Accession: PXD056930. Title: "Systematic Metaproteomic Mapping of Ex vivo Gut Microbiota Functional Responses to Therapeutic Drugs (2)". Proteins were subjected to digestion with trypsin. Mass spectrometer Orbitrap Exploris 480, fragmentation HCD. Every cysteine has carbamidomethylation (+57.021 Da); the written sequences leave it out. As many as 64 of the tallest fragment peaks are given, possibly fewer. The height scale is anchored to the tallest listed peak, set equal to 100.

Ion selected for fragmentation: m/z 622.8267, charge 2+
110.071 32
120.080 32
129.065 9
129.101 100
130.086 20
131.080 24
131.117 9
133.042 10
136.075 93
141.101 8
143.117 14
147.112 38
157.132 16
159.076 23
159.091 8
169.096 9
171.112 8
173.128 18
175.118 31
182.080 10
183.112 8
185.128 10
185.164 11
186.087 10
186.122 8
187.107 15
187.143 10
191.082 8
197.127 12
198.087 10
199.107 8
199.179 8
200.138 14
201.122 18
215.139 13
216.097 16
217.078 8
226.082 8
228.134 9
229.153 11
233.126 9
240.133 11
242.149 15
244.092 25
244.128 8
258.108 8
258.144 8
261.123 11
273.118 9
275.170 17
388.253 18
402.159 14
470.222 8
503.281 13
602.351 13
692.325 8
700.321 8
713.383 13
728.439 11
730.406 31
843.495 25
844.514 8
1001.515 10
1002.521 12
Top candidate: SANEIQVDIGAK
Probability: 0.99
Modifications: none
Theoretical neutral mass: 1243.6408 Da
Precursor mass error: -1.6 ppm
Share of listed intensity explained: 40%
Bond coverage: 9 of 11
Specificity: one end was not made by the enzyme
What each peak is: 129.101 = y1-H2O, 130.086 = y1-NH3, 131.080 = a2, 147.112 = y1, 159.076 = b2, 200.138 = y2-H2O, 201.122 = y2-NH3, 242.149 = int. IGA, 258.144 = y3-NH3, 273.118 = b3, 275.170 = y3, 388.253 = y4, 402.159 = b4, 503.281 = y5, 602.351 = y6, 713.383 = y7-NH3, 730.406 = y7, 843.495 = y8